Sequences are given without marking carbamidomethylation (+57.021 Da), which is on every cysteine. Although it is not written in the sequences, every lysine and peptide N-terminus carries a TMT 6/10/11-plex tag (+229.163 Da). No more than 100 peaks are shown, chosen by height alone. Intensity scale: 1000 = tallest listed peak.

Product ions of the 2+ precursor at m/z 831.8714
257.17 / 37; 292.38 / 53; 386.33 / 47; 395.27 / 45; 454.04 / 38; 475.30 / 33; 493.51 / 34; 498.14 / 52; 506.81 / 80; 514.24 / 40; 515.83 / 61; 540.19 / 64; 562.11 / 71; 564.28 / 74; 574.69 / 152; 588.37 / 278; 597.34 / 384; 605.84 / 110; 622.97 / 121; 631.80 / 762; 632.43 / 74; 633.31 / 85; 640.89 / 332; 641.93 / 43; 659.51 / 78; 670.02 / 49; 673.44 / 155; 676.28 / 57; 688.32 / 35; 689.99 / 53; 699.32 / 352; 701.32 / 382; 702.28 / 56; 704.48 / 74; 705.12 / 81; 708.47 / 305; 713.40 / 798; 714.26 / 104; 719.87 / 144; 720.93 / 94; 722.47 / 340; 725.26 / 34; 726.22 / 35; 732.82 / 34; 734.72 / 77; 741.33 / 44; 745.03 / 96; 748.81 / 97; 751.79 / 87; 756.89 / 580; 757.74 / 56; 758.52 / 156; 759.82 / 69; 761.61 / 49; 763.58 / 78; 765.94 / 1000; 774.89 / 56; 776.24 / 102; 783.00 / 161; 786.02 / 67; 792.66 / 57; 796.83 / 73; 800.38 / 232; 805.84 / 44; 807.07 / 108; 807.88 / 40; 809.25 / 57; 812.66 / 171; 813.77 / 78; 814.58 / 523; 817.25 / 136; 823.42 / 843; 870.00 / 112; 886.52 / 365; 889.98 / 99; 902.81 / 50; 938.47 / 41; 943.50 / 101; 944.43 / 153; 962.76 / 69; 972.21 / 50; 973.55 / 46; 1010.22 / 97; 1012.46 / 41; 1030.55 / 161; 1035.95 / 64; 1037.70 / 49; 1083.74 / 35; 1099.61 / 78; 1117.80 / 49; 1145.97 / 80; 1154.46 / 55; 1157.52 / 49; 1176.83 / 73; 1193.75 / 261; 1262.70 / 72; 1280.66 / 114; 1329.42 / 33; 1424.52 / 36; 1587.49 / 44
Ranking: {"GYNHGQGSYSYSN": "99%"}
Molecular formula: C69[13C]4H100N19[15N]O25 | Calculated monoisotopic mass: 1661.7273 Da | Precursor error: +0.6 ppm | Share of listed intensity explained: 31% | Bonds covered: 10 of 12 | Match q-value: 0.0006 | From protein: Interleukin enhancer-binding factor 3 (ILF3, Q12906)
Fragment assignments:
765.94 b12^2
597.34 b9^2
701.32 b4
886.52 b6
722.47 b11^2
640.89 b10^2
1193.75 b9
1030.55 b8
758.52 b5
673.44 a4
944.43 y9-H2O
1280.66 b10
943.50 b7
633.31 y5
1099.61 y10
564.28 b3
1262.70 b10-H2O
741.33 b5-NH3
1012.46 b8-H2O

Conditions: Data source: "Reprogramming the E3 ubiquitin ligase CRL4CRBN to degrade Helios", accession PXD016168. The material is from Homo sapiens. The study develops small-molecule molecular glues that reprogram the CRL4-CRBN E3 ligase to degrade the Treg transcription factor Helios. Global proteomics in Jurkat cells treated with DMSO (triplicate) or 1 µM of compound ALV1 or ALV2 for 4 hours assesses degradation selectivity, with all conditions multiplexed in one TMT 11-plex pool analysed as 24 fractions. The sample: run type: fraction series; strain: Jurkat; material: cells; health: T-cell acute lymphoblastic leukemia cell line; time: 4 hours; tmt channels: vehicle (DMSO) x3, ALV1 1 µM, ALV2 1 µM; fraction: 19. Digestion enzyme: trypsin. Fragmentation was carried out by CID, with Orbitrap Fusion Lumos as the instrument. Fragment masses are of low resolution, good to about 0.5 m/z.